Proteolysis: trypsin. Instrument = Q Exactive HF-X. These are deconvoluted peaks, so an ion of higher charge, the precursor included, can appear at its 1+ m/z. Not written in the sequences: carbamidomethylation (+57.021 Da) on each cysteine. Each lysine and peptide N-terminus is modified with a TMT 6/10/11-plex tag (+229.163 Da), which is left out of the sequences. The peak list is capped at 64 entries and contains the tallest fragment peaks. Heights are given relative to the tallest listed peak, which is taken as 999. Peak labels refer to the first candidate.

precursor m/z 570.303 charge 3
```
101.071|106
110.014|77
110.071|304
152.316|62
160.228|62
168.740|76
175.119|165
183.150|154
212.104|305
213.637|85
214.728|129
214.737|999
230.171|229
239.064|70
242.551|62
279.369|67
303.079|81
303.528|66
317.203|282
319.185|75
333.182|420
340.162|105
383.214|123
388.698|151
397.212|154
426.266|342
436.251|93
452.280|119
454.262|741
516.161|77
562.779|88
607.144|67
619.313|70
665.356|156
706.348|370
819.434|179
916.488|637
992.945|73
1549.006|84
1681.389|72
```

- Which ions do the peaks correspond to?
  [(101.07, "Q immonium"), (110.07, "H immonium"), (175.12, "y1"), (212.10, "PN internal"), (230.17, "cleaved tag"), (317.20, "b1"), (333.18, "b4^2"), (340.16, "PNQ internal"), (388.70, "b5-17^2"), (397.21, "b5^2"), (426.27, "a2"), (436.25, "b2-18"), (454.26, "b2"), (619.31, "y5"), (665.36, "b4"), (706.35, "y6"), (819.43, "y7"), (916.49, "y8")]

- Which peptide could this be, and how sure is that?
  SHPNQPLSQTQSR
Reliability: 99%
Runners-up: -

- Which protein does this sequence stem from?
  Tetratricopeptide repeat protein 31 (TTC31, Q49AM3), residues 479 to 491.